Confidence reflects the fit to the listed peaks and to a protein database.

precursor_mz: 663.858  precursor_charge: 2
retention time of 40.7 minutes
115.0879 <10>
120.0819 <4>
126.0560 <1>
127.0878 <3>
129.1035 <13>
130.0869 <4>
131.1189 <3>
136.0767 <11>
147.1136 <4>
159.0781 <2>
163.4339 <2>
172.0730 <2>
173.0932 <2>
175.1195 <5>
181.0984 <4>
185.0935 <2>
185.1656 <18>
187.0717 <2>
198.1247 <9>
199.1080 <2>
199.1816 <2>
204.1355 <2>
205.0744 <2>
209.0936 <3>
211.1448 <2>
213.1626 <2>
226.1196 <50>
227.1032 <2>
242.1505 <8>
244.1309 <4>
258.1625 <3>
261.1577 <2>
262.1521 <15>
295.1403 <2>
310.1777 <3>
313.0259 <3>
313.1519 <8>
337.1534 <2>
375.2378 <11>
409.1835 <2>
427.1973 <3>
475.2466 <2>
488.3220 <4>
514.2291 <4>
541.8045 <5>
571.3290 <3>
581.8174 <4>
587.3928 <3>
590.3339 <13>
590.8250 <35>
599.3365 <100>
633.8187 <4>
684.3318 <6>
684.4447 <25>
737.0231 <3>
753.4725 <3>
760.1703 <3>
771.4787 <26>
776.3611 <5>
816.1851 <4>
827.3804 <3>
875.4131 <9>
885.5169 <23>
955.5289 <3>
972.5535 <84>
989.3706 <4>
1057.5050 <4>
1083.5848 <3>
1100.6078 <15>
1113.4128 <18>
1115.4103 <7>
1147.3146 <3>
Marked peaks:
175.1195,y1
262.1521,y2
375.2378,y3
488.3220,y4
587.3928,y5
684.4447,y6
771.4787,y7
885.5169,y8
972.5535,y9
1100.6078,y10
599.3365,y11²⁺
227.1032,b2
753.4725,y7-H2O
955.5289,y9-NH3
1083.5848,y10-NH3
541.8045,y10-H2O²⁺
590.3339,y11-H2O²⁺
590.8250,y11-NH3²⁺
209.0936,b2-H2O
337.1534,b3-H2O
199.1080,a2
185.0935,internal SP
185.1656,internal VL-CO
198.1247,internal PQ-CO
213.1626,internal VL
226.1196,internal PQ
295.1403,internal PQS-H2O
313.1519,internal PQS
427.1973,internal PQSN
514.2291,internal PQSNS
Candidate peptides:
1. [Acetyl]-SPQSNSPVLLSR (99%)
Formula: C56H95N17O20
Calculated mass: 1325.6939 Da
Explained intensity: 73%
Taxon: Homo sapiens
Observed mass: 1325.701 Da
Order taken from the database: none

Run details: This one is from Homo sapiens. Enzyme used for proteolysis: trypsin. The experiment used HCD for fragmentation.